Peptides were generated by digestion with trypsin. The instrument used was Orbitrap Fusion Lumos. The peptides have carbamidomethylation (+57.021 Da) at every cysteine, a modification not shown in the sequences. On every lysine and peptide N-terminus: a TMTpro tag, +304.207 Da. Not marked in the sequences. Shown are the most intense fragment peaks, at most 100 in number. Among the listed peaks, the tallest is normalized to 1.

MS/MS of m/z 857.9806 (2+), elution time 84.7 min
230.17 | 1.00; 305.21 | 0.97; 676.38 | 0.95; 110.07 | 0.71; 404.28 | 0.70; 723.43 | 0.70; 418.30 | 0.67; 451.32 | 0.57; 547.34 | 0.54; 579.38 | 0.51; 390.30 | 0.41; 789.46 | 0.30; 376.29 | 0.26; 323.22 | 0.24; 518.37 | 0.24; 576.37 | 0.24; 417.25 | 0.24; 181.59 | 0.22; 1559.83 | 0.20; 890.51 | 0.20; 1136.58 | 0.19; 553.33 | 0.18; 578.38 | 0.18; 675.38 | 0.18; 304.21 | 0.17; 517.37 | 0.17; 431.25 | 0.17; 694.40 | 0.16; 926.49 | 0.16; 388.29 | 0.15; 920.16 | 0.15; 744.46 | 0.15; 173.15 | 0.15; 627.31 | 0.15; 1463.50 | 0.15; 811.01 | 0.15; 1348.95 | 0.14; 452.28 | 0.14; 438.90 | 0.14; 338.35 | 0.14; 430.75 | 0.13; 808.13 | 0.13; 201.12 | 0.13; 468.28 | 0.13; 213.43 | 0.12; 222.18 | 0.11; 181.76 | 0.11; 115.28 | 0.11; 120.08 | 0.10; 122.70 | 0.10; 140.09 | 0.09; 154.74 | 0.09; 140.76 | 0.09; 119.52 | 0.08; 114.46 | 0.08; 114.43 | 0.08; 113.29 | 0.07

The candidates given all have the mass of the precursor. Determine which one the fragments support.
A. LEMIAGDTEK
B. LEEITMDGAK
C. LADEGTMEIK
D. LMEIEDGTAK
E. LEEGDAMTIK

Candidate B.

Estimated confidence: 0.99
Annotation: {"tag ion": 305.21, "a1": 390.30, "b1": 418.30, "y1": 451.32, "b2": 547.34, "y3": 579.38, "b3": 676.38, "y4": 694.40, "b4": 789.46, "b5": 890.51, "y6": 926.49, "b7": 1136.58}